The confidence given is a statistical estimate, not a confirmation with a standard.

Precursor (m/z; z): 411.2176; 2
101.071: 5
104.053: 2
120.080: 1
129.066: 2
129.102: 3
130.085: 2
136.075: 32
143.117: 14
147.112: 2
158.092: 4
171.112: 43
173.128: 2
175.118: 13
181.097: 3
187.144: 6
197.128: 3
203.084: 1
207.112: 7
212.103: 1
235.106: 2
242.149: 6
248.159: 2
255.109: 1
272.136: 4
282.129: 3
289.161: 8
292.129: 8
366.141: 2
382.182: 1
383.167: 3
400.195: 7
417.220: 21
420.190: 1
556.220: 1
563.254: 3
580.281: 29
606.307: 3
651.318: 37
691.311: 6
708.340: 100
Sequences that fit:
#1 LGAYQNR (prob. 99%)
PTMs: none
Monoisotopic mass: 820.4192 Da
Precursor mass error: +1.8 ppm
Observed mass: 820.421 Da
Ions assigned:
| m/z | ion |
|---|---|
| 101.071 | imm. Q |
| 129.066 | internal GA |
| 136.075 | imm. Y |
| 143.117 | a2 |
| 158.092 | y1-NH3 |
| 171.112 | b2 |
| 175.118 | y1 |
| 207.112 | internal AY-CO |
| 235.106 | internal AY |
| 242.149 | b3 |
| 272.136 | y2-NH3 |
| 282.129 | y4-NH3++ |
| 289.161 | y2 |
| 292.129 | internal YQ |
| 400.195 | y3-NH3 |
| 417.220 | y3 |
| 563.254 | y4-NH3 |
| 580.281 | y4 |
| 651.318 | y5 |
| 691.311 | y6-NH3 |
| 708.340 | y6 |

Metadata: Proteins were digested with trypsin. Acquisition instrument: Q Exactive. Note that fragments of known charge are reported as if singly charged.